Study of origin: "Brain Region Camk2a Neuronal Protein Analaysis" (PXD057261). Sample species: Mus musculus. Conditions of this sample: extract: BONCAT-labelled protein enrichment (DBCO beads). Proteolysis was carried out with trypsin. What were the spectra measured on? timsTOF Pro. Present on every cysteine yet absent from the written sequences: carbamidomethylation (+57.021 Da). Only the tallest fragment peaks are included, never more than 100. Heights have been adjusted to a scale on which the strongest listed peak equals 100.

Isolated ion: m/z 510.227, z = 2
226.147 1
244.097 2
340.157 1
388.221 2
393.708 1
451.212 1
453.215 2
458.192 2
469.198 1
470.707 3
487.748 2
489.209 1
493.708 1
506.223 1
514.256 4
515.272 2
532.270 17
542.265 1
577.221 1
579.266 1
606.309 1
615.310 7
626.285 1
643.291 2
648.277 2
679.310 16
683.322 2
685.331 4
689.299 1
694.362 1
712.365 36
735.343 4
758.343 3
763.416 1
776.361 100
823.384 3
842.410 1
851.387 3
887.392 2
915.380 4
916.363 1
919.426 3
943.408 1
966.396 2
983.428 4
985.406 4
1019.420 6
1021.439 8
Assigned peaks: 388.221 -> y4, 532.270 -> y6 +GS, 679.310 -> y7 +M(ox), 340.157 -> y7^2+, 776.361 -> y8 +P, 244.097 -> b2 +NE, 514.256 -> y6-18, 615.310 -> y7-64, 712.365 -> y8-64, 758.343 -> y8-18, 887.392 -> y9-18
Possible peptides: {"NEPM(ox)GSSGPK": "90%"}
Modifications: oxidation on M4 | Theoretical neutral mass: 1018.4390 Da | Explained intensity: 70% | Protein: Transmembrane protein 132B (Tmem132b, F7BAB2) | Protein positions: 1011-1020 | Protein's organism: Mus musculus | Residues the ladder does not order: N1-E2, G5-S6, S7-K10